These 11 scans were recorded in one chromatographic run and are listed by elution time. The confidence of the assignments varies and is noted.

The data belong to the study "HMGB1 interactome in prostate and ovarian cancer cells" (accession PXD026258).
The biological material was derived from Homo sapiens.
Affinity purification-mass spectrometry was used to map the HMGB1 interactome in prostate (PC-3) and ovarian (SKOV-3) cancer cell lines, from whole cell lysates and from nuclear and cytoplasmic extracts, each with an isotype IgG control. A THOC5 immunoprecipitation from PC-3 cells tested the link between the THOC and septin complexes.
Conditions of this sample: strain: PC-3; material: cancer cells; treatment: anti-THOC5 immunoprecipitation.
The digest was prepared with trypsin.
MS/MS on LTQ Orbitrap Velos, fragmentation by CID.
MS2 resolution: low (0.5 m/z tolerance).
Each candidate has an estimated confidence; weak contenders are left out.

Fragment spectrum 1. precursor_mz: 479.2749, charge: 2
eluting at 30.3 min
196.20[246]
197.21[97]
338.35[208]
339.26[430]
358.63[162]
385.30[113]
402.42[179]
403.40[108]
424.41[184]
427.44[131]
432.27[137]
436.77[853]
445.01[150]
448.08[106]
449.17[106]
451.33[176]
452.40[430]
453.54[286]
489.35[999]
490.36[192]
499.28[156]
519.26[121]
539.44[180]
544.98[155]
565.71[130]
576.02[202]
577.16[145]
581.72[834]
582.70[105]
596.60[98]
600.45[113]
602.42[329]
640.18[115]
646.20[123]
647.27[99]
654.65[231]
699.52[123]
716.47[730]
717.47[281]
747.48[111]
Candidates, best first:
  QINLSNIR | 0.90
Chemical formula: C40H72N14O13
Precursor mass error: -5.3 ppm
Backbone bonds with an ion: 4 of 7
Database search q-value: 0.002
Order not fixed by the main ion series: Q1-I2, N6-R8
Assigned peaks:
196.20[246] ?
197.21[97] ?
338.35[208] b3-H2O
339.26[430] b3-NH3
358.63[162] ?
385.30[113] y3-NH3
402.42[179] y3
403.40[108] ?
424.41[184] ?
427.44[131] ?
432.27[137] ?
436.77[853] ?
445.01[150] ?
448.08[106] ?
449.17[106] ?
451.33[176] b4-H2O
452.40[430] ?
453.54[286] ?
489.35[999] y4
490.36[192] y4 isotope
499.28[156] ?
519.26[121] ?
539.44[180] ?
544.98[155] ?
565.71[130] ?
576.02[202] ?
577.16[145] ?
581.72[834] ?
582.70[105] ?
596.60[98] ?
600.45[113] ?
602.42[329] y5
640.18[115] ?
646.20[123] ?
647.27[99] ?
654.65[231] ?
699.52[123] ?
716.47[730] y6
717.47[281] y6 isotope
747.48[111] ?

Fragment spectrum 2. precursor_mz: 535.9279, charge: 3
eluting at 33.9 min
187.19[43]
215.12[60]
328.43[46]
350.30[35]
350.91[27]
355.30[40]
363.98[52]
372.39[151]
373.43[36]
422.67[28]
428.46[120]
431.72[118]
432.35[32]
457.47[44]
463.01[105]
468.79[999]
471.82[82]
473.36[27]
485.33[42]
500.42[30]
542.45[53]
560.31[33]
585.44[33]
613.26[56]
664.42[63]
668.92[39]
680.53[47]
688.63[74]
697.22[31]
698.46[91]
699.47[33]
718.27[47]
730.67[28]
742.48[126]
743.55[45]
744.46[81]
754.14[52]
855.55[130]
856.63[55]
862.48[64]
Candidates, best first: none found

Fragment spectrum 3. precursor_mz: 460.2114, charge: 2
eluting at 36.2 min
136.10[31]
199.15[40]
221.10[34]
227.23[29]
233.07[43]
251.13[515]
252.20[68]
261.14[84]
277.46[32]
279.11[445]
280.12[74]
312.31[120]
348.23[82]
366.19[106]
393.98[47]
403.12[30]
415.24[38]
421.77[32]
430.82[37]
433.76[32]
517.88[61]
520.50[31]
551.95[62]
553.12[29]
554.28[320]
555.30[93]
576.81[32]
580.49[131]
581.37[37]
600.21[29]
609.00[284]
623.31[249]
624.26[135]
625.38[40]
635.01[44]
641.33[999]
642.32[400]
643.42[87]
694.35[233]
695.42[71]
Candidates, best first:
  DYSPYFK | 0.40
Assigned peaks:
136.10[31] immonium Y
199.15[40] ?
221.10[34] ?
227.23[29] ?
233.07[43] ?
251.13[515] a2
252.20[68] ?
261.14[84] b2-H2O
277.46[32] ?
279.11[445] b2
280.12[74] ?
312.31[120] y5-H2O++
348.23[82] b3-H2O
366.19[106] b3
393.98[47] ?
403.12[30] ?
415.24[38] ?
421.77[32] ?
430.82[37] ?
433.76[32] ?
517.88[61] ?
520.50[31] ?
551.95[62] ?
553.12[29] ?
554.28[320] y4
555.30[93] y4 isotope
576.81[32] ?
580.49[131] ?
581.37[37] ?
600.21[29] ?
609.00[284] ?
623.31[249] y5-H2O
624.26[135] y5-H2O isotope
625.38[40] ?
635.01[44] ?
641.33[999] y5
642.32[400] y5 isotope
643.42[87] ?
694.35[233] ?
695.42[71] ?

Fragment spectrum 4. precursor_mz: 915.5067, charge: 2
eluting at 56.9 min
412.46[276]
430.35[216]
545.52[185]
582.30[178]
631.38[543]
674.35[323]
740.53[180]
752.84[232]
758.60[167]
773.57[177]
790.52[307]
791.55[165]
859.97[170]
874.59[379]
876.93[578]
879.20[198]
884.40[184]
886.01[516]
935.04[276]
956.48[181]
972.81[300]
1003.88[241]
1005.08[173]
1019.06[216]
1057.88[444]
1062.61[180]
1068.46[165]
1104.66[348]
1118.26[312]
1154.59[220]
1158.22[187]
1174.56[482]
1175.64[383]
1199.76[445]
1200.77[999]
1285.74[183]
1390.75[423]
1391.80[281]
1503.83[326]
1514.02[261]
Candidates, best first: not identified

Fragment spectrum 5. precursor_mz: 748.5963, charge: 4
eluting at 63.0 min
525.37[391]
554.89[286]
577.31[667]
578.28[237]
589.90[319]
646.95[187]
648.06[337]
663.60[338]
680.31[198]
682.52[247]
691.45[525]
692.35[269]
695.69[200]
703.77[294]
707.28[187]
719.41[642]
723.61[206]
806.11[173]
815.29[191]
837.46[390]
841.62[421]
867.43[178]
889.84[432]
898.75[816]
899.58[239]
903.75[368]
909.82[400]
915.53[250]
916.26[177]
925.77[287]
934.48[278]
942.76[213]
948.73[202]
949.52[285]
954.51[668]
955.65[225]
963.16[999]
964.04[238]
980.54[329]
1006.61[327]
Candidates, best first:
  MVEHILNTEENWNSWKNEGCPSFVK | 0.90
Assigned peaks:
525.37[391] ?
554.89[286] y10++
577.31[667] y5
578.28[237] y5 isotope
589.90[319] ?
646.95[187] ?
648.06[337] y11++
663.60[338] ?
680.31[198] y6
682.52[247] ?
691.45[525] y12++
692.35[269] ?
695.69[200] ?
703.77[294] ?
707.28[187] ?
719.41[642] y18+++ or y7-H2O
723.61[206] ?
806.11[173] b13++
815.29[191] ?
837.46[390] b7
841.62[421] y14++
867.43[178] ?
889.84[432] ?
898.75[816] y15++
899.58[239] ?
903.75[368] ?
909.82[400] ?
915.53[250] ?
916.26[177] b23+++
925.77[287] ?
934.48[278] ?
942.76[213] b15++
948.73[202] ?
949.52[285] ?
954.51[668] ?
955.65[225] ?
963.16[999] y16++
964.04[238] ?
980.54[329] y9
1006.61[327] b16++

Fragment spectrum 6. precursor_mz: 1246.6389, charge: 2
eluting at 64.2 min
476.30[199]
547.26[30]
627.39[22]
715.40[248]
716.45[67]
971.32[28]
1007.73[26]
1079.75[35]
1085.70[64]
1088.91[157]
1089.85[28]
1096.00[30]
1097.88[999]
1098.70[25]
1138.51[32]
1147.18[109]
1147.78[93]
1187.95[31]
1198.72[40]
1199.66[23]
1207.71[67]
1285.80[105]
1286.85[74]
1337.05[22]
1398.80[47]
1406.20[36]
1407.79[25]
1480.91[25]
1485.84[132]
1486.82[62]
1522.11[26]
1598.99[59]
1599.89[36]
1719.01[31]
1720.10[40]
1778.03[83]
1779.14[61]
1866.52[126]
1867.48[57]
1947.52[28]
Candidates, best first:
  AQVPGSSPGLLSLSLNQQPAAPECK | 0.90
Assigned peaks:
476.30[199] y4
547.26[30] y5
627.39[22] b7
715.40[248] y7
716.45[67] y7 isotope
971.32[28] ?
1007.73[26] b11
1079.75[35] ?
1085.70[64] y10
1088.91[157] y22-H2O++
1089.85[28] ?
1096.00[30] ?
1097.88[999] y22++
1098.70[25] ?
1138.51[32] ?
1147.18[109] y23++
1147.78[93] ?
1187.95[31] ?
1198.72[40] y11
1199.66[23] y11 isotope
1207.71[67] b13
1285.80[105] y12
1286.85[74] y12 isotope
1337.05[22] ?
1398.80[47] y13
1406.20[36] ?
1407.79[25] b15
1480.91[25] ?
1485.84[132] y14
1486.82[62] y14 isotope
1522.11[26] b16
1598.99[59] y15
1599.89[36] y15 isotope
1719.01[31] ?
1720.10[40] ?
1778.03[83] b18
1779.14[61] b18 isotope
1866.52[126] ?
1867.48[57] ?
1947.52[28] ?

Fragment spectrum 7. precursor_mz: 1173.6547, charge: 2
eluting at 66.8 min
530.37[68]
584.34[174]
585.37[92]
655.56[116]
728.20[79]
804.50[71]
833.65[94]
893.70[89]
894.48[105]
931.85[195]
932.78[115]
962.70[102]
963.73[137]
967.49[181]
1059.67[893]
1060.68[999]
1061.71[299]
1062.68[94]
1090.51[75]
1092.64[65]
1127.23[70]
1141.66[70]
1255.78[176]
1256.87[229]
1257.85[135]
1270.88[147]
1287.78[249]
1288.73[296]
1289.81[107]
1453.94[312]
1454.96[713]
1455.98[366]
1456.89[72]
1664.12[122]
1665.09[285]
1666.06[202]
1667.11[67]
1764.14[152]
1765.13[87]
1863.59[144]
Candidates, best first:
  APGTSAPTPLPTPVPPPLAPAQLR | 0.90
Chemical formula: C108H176N28O30
Precursor mass error: -6.8 ppm
Backbone bonds with an ion: 10 of 23
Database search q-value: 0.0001
Order not fixed by the main ion series: A1-S5, P9-L10, P11-T12, P13-V14, P16-L18, P20-R24
Assigned peaks:
530.37[68] ?
584.34[174] y5
585.37[92] ?
655.56[116] y6
728.20[79] ?
804.50[71] ?
833.65[94] ?
893.70[89] b10
894.48[105] ?
931.85[195] y18++
932.78[115] ?
962.70[102] y9
963.73[137] ?
967.49[181] y19++
1059.67[893] y10
1060.68[999] ?
1061.71[299] ?
1062.68[94] ?
1090.51[75] ?
1092.64[65] ?
1127.23[70] ?
1141.66[70] y11-NH3
1255.78[176] y12
1256.87[229] ?
1257.85[135] ?
1270.88[147] ?
1287.78[249] b14
1288.73[296] ?
1289.81[107] ?
1453.94[312] y14
1454.96[713] ?
1455.98[366] ?
1456.89[72] ?
1664.12[122] y16
1665.09[285] ?
1666.06[202] ?
1667.11[67] ?
1764.14[152] ?
1765.13[87] y17
1863.59[144] ?

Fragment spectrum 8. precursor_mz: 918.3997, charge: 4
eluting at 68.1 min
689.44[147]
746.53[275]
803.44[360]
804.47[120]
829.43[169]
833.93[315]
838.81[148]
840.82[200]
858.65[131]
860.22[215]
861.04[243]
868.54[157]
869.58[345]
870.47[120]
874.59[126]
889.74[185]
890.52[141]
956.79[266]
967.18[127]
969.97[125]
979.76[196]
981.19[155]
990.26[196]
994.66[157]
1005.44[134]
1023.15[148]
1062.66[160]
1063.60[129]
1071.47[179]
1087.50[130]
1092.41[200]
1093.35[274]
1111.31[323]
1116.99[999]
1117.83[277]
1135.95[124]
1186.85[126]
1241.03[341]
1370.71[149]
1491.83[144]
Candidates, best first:
  SAYPGQITSNMFCAGYLEGGKDSCQGDSGGPVVCSGK | 0.90
Assigned peaks:
689.44[147] y7
746.53[275] y8
803.44[360] y9
804.47[120] y9 isotope
829.43[169] ?
833.93[315] ?
838.81[148] ?
840.82[200] ?
858.65[131] ?
860.22[215] ?
861.04[243] ?
868.54[157] ?
869.58[345] y19++
870.47[120] ?
874.59[126] ?
889.74[185] ?
890.52[141] ?
956.79[266] ?
967.18[127] ?
969.97[125] ?
979.76[196] ?
981.19[155] ?
990.26[196] ?
994.66[157] ?
1005.44[134] y11
1023.15[148] ?
1062.66[160] y12
1063.60[129] y12 isotope
1071.47[179] ?
1087.50[130] ?
1092.41[200] ?
1093.35[274] ?
1111.31[323] ?
1116.99[999] ?
1117.83[277] ?
1135.95[124] ?
1186.85[126] ?
1241.03[341] b24++
1370.71[149] ?
1491.83[144] b30++

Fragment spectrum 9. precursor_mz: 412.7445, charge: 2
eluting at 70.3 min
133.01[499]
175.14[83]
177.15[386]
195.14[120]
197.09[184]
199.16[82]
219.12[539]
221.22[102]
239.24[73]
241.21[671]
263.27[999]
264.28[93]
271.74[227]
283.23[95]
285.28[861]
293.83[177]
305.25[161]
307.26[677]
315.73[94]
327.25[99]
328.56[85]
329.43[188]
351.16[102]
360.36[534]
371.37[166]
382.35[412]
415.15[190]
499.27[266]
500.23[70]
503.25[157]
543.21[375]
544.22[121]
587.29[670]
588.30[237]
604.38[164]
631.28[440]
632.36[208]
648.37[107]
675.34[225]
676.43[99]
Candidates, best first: no peptide assigned

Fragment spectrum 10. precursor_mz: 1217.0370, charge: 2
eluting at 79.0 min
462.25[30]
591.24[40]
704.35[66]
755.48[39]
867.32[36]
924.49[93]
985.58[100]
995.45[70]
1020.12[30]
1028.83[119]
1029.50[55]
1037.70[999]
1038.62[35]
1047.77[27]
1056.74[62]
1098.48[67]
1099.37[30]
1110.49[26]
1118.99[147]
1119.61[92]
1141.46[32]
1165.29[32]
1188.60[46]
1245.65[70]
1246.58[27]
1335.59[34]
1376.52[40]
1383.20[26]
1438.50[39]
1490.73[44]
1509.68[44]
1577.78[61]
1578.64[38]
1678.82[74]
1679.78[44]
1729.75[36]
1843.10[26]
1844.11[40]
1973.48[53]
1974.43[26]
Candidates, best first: unassigned

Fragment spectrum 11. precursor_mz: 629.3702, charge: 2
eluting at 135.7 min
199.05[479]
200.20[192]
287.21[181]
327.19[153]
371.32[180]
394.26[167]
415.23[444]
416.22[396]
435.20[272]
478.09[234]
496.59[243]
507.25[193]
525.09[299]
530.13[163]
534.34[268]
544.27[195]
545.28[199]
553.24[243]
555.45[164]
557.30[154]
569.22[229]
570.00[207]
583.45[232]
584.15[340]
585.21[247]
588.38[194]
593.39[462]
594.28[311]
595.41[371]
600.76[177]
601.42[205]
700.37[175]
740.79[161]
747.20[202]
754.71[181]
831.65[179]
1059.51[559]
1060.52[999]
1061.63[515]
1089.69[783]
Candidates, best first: none found